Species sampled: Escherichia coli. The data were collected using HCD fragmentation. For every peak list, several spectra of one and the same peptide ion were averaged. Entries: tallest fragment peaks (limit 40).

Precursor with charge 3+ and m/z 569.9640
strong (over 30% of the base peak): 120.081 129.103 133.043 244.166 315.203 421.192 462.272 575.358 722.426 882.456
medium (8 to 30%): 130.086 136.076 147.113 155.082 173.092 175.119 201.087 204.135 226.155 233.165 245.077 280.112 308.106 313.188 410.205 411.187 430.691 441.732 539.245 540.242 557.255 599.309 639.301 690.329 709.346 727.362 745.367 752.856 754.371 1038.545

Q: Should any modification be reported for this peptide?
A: Yes, report carbamidomethylation on C9.

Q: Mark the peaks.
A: Imm-F = 120.08, y1-H2O = 129.10, y1-NH3 = 130.09, Imm-C(cam) = 133.04, y1 = 147.11, y2-H2O = 226.16, y2 = 244.17, internal DE = 245.08, internal C[+57.0215]F-CO = 280.11, internal C[+57.0215]F = 308.11, b3 = 313.19, y3 = 315.20, b4-H2O = 410.21, b4-NH3 = 411.19, internal C[+57.0215]FL = 421.19, y7(2+) = 441.73, y4 = 462.27, b5-H2O = 539.25, b5-H2O iso1 = 540.24, b5 = 557.26, y5 = 575.36, b7-H2O = 709.35, y6 = 722.43, b7 = 727.36, y7 = 882.46, y9 = 1038.55

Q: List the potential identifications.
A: QALDELGVC[+57.0215]FLFAPK
ID confidence: near certain, 99%
Other contenders: none found